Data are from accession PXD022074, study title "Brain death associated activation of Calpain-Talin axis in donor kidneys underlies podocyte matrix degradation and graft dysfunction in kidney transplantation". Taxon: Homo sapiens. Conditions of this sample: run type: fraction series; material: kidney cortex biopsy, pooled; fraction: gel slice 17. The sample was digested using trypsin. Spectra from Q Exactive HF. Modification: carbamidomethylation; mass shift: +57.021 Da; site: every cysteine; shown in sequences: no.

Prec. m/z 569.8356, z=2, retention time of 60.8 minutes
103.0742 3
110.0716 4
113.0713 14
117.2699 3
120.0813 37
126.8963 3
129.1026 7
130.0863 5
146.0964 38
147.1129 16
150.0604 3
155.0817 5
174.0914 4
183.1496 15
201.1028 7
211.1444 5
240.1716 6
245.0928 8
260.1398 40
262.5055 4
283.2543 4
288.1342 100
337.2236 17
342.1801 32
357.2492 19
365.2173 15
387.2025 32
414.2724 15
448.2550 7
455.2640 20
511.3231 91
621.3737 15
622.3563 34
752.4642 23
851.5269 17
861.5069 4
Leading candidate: [Delta:H(2)C(2)]-FNVIQPGPIK
Estimated probability: 0.90
Matched intensity: 80%
Bond coverage: 7 of 9
Taxon: Homo sapiens
Neutral mass: 1137.657 Da
Annotated peaks:
* 147.1129 = y1
* 357.2492 = y3
* 414.2724 = y4
* 511.3231 = y5
* 752.4642 = y7
* 851.5269 = y8
* 174.0914 = b1
* 288.1342 = b2
* 387.2025 = b3
* 129.1026 = y1-H2O
* 130.0863 = y1-NH3
* 622.3563 = y6-NH3
* 146.0964 = a1
* 260.1398 = a2
* 155.0817 = PG internal
* 183.1496 = PI-CO internal
* 211.1444 = PI internal
* 365.2173 = PGPI internal
* 455.2640 = NVIQ internal
* 120.0813 = immonium F